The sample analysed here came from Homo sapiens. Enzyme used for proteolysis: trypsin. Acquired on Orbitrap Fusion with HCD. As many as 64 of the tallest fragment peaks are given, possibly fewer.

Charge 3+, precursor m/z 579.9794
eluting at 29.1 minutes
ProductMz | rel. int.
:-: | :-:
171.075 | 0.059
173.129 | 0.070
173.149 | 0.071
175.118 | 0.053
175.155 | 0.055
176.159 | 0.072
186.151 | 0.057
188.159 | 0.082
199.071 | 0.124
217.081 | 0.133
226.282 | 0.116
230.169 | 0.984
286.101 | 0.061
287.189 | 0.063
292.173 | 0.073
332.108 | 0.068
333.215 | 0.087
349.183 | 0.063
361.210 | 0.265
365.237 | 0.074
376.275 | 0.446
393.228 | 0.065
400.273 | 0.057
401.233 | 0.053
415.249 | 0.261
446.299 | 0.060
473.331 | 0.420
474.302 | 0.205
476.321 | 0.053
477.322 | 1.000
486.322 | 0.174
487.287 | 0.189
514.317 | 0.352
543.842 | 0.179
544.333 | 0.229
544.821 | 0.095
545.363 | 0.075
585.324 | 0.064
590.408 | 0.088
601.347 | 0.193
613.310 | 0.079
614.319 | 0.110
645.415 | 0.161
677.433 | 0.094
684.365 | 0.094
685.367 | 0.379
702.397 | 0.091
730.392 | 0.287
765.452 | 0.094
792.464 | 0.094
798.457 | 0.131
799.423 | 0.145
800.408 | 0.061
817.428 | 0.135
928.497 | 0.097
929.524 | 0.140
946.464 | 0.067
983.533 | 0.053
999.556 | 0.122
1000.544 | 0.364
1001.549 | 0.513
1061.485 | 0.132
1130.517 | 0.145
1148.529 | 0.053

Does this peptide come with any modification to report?
Yes, it has a TMT 6/10/11-plex tag on the N-terminus and a TMT 6/10/11-plex tag on K12.

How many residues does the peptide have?
Its length is 12 residues.

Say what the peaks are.
230.169 → cleaved tag
287.189 → b1
332.108 → int SED
376.275 → y1
415.249 → b2
477.322 → y2
486.322 → a3
514.317 → b3
590.408 → y3
601.347 → b4
677.433 → y4
702.397 → a5
730.392 → b5
792.464 → y5
799.423 → b6-H2O
800.408 → b6-NH3
817.428 → b6
946.464 → b7
1061.485 → b8
1130.517 → b9-H2O
1148.529 → b9

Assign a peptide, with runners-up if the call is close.
(tmt)-GQVSESEDSITK(tmt), 0.99